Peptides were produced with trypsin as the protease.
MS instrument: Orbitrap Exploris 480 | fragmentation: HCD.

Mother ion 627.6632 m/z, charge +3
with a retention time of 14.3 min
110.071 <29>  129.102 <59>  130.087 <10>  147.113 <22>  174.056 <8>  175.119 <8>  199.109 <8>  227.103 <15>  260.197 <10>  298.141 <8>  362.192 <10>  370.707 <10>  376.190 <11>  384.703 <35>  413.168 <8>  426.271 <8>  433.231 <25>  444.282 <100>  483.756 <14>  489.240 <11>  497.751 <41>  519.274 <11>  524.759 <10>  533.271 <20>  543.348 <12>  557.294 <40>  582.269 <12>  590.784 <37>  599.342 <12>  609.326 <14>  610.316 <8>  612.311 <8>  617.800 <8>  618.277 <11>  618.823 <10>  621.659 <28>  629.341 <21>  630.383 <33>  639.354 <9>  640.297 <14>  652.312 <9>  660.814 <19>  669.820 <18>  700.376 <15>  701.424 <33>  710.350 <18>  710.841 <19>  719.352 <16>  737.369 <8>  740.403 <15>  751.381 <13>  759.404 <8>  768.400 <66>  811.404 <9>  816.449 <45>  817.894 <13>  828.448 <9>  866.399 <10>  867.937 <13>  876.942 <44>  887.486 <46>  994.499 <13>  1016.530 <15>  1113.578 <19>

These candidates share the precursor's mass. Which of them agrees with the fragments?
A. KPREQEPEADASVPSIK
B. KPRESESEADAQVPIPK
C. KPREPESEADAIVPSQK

Option A.

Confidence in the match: high, 99%
Peak annotations: 147.113 -> y(1); 260.197 -> y(2); 444.282 -> y(4); 543.348 -> y(5); 630.383 -> y(6); 701.424 -> y(7); 816.449 -> y(8); 887.486 -> y(9); 1016.530 -> y(10); 1113.578 -> y(11); 557.294 -> y(11)(2+); 876.942 -> y(16)(2+); 639.354 -> b(5); 768.400 -> b(6); 384.703 -> b(6)(2+); 433.231 -> b(7)(2+); 994.499 -> b(8); 497.751 -> b(8)(2+); 533.271 -> b(9)(2+); 590.784 -> b(10)(2+); 669.820 -> b(12)(2+); 719.352 -> b(13)(2+); 811.404 -> b(15)(2+); 867.937 -> b(16)(2+); 129.102 -> y(1)-H2O; 130.087 -> y(1)-NH3; 426.271 -> y(4)-H2O; 751.381 -> b(6)-NH3; 376.190 -> b(6)-NH3(2+); 489.240 -> b(8)-NH3(2+); 524.759 -> b(9)-NH3(2+); 582.269 -> b(10)-NH3(2+); 660.814 -> b(12)-H2O(2+); 710.350 -> b(13)-H2O(2+); 710.841 -> b(13)-NH3(2+); 740.403 -> a(6); 621.659 -> precursor-H2O(3+); 199.109 -> internal-EP-CO; 227.103 -> internal-EP; 298.141 -> internal-PEA; 413.168 -> internal-PEAD